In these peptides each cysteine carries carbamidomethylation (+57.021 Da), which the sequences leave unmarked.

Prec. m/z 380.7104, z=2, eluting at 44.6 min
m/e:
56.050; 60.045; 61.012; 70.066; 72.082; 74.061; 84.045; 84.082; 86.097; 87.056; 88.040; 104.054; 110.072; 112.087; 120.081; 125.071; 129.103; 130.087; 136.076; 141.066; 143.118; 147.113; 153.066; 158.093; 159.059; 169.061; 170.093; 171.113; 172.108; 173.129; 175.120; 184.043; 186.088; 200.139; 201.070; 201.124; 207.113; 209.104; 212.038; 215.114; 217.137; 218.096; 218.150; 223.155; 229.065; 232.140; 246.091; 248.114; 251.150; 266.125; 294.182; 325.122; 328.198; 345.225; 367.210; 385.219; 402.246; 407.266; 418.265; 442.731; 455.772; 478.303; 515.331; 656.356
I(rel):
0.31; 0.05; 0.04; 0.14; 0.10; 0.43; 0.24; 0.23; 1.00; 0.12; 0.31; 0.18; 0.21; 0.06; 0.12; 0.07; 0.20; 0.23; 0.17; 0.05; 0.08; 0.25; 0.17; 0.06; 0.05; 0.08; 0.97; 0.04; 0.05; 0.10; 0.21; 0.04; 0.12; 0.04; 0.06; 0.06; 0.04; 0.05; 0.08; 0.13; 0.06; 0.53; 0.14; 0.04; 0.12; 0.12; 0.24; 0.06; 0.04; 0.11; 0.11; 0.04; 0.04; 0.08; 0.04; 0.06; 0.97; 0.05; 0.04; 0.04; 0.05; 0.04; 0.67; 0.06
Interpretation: NMIGLGR 0.99
Elemental formula: C31H57N11O9S
Error: +0.1 ppm
Cleavages seen: 5 of 6
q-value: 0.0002
Taxon: Dicentrarchus labrax
Stretches of unproven order: N1-M2
Labelled peaks: Imm-L/I (86.10), a_1 (87.06), Imm-M (104.05), Imm-R-NH3 (112.09), internal IG-CO (143.12), y_1-NH3 (158.09), internal IG (171.11), y_1 (175.12), y_2-NH3 (215.11), a_2 (218.10), b_2-NH3 (229.07), y_2 (232.14), b_2 (246.09), y_3-NH3 (328.20), y_3 (345.23), y_4-NH3 (385.22), y_4 (402.25), y_5 (515.33)

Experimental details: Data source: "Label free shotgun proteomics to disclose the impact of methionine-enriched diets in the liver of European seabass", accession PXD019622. The sample was taken from Dicentrarchus labrax. Conditions of this sample: material: liver; time: 85 days of feeding. The proteins were cleaved with trypsin. MS instrument: Q Exactive.